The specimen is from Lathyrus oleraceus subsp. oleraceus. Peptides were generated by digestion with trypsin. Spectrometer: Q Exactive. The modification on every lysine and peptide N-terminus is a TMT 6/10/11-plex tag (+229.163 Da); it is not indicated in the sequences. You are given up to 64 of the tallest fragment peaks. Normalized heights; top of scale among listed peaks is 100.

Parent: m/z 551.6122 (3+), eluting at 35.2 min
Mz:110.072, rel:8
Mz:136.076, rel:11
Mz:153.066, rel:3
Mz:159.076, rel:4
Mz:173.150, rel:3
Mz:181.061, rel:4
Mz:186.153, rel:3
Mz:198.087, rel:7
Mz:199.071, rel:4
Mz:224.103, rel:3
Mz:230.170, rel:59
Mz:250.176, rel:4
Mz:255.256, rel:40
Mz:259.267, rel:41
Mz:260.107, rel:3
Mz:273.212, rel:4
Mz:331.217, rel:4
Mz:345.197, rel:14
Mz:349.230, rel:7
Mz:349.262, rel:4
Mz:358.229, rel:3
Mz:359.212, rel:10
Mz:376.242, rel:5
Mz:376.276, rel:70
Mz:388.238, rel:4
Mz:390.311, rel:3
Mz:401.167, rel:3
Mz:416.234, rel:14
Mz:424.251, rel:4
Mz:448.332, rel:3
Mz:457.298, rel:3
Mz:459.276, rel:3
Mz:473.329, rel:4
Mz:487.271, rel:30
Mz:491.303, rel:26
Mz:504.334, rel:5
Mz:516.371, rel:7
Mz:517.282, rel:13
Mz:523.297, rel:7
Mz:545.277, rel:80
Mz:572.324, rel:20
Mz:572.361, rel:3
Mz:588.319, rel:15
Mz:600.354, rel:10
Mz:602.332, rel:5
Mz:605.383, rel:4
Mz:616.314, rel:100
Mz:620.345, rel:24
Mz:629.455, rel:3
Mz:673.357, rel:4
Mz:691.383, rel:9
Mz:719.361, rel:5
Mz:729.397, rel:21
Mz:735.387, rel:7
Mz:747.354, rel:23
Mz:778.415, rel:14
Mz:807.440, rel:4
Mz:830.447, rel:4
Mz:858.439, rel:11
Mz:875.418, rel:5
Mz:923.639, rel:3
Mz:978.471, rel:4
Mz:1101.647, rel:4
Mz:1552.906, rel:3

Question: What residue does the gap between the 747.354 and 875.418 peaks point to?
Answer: The two peaks differ by 128.064; this matches glutamine (Q), residue mass 128.059.

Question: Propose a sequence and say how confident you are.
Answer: {"DAEAMQSAEDK": "very strong, 99%"}

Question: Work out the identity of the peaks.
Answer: SA internal = 159.076, whole tag = 230.170, MQ internal = 260.107, b_1 = 345.197, y_1 = 376.276, a_2 = 388.238, b_2 = 416.234, y_2 = 491.303, a_3 = 517.282, b_3 = 545.277, a_4 = 588.319, y_3-H2O = 602.332, b_4 = 616.314, y_3 = 620.345, y_4 = 691.383, a_5 = 719.361, b_5 = 747.354, y_5 = 778.415, b_6 = 875.418